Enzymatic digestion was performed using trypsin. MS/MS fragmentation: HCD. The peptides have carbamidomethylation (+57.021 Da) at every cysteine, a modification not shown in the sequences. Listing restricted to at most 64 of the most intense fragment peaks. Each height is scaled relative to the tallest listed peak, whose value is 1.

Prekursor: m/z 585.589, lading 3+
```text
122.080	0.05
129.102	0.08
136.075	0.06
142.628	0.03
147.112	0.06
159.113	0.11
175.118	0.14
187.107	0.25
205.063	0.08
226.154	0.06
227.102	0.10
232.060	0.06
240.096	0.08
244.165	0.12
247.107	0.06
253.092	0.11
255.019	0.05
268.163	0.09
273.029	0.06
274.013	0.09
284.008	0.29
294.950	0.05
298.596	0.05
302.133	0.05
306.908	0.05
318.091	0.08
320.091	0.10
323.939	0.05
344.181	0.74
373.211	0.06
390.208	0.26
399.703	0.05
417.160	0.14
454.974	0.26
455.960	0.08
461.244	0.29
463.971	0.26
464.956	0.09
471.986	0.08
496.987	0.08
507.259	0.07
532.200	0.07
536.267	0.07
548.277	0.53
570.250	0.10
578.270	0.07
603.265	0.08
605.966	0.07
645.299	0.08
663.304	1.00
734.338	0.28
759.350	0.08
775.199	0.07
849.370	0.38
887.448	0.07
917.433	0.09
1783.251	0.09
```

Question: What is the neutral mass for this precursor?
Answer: The neutral mass is 1753.745 Da, from (m/z − 1.00728) × 3.

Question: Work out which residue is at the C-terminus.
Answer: That is arginine (R).

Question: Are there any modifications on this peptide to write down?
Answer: Yes, list oxidation on M9.

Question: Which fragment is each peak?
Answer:
663.304 y6
548.277 y5
849.370 y8
461.244 y4
734.338 y7
390.208 y3
187.107 b2
417.160 internal-VSDD
175.118 y1
159.113 a2
320.091 internal-GM[Oxidation]D
268.163 b3-H2O
759.350 b8
205.063 internal-GM[Oxidation]
645.299 y6-H2O
318.091 internal-SDD
603.265 b6
373.211 b4
302.133 internal-VSD

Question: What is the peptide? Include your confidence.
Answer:
1) VSVSDDVGM[Oxidation]DADSASQR: 99%

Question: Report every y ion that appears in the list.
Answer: y1, y3, y4, y5, y6, y7 and y8.

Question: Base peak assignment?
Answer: The peak at m/z 663.304 comes from y6, that is, the last 6 residues (DSASQR), charge 1+.

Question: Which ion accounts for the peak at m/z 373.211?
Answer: m/z 373.211, ion b4, the first 4 residues (VSVS), charge 1+.